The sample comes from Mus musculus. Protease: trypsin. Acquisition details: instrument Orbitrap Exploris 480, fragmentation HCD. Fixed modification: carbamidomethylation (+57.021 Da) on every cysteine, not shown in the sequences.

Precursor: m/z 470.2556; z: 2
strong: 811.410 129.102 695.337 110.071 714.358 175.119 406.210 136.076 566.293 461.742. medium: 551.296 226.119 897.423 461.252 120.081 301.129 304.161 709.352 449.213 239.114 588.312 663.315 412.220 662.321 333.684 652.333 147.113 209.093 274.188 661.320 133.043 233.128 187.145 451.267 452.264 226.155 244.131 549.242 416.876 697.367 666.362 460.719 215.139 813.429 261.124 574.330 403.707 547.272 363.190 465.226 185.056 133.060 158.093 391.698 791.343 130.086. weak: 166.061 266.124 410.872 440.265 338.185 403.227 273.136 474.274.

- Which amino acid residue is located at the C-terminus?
  Arginine (R)

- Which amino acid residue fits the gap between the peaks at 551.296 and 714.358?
  The observed gap, 163.062, agrees with the residue mass of tyrosine (Y), 163.063.

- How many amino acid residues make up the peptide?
  The peptide is 7 residues long.

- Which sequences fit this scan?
  KPYVNYR, probability 98%

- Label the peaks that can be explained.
    136.076 Y immonium
  158.093 y1-17
  175.119 y1
  226.155 b2
  338.185 y2
  406.210 y6(2+)
  461.252 parent-18(2+)
  461.742 parent-17(2+)
  551.296 y4
  714.358 y5
  811.410 y6